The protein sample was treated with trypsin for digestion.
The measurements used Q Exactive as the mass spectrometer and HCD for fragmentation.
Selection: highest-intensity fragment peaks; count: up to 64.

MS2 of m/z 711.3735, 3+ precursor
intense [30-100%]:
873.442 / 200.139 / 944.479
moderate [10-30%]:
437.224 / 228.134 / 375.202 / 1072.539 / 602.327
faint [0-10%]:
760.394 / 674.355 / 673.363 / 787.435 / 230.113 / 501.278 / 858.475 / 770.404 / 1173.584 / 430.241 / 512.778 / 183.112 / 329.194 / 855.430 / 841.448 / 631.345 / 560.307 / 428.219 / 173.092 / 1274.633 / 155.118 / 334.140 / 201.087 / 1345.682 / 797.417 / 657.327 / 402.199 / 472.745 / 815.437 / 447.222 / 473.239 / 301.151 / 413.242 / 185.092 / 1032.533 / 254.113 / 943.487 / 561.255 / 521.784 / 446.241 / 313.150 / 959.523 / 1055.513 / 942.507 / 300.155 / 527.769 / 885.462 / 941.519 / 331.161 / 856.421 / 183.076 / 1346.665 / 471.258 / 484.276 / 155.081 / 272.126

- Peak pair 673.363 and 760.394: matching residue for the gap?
  The distance between the peaks is 87.031, which fits the residue mass of serine (S), 87.032.

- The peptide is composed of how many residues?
  The peptide has 21 residues.

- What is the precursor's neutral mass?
  The value is 2131.099 Da, the product of (m/z − 1.00728) and 3.

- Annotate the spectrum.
  155.081 internal-GP; 173.092 internal-AT; 183.076 internal-P[+15.9949]S-H2O; 185.092 internal-AP[+15.9949]; 200.139 a2; 201.087 internal-P[+15.9949]S; 228.134 b2; 230.113 internal-TQ; 254.113 internal-AP[+15.9949]S-H2O; 272.126 internal-AP[+15.9949]S; 300.155 internal-ADL; 301.151 internal-TQA; 313.150 internal-QAP[+15.9949]; 329.194 y3; 331.161 internal-TTQ; 334.140 internal-FAD; 375.202 b3; 402.199 internal-ATTQ; 413.242 internal-ADLL; 428.219 y9-H2O++; 430.241 y4; 437.224 y9++; 446.241 b4; 447.222 internal-LFAD; 472.745 y10++; 501.278 y5; 527.769 y11-H2O++; 602.327 y6; 657.327 b6-NH3; 673.363 y7; 674.355 b6; 760.394 y8; 770.404 b7-NH3; 787.435 b7; 841.448 b8-NH3; 855.430 y9-H2O; 856.421 y9-NH3; 858.475 b8; 873.442 y9; 944.479 y10; 959.523 b9; 1055.513 y11-NH3; 1072.539 y11; 1173.584 y12; 1274.633 y13; 1345.682 y14

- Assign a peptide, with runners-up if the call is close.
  {"NLFADLLATTQAP[+15.9949]SATATGPR": "90%"}

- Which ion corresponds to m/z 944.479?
  That peak, m/z 944.479, is y10: the last 10 residues (APSATATGPR), charge 1+.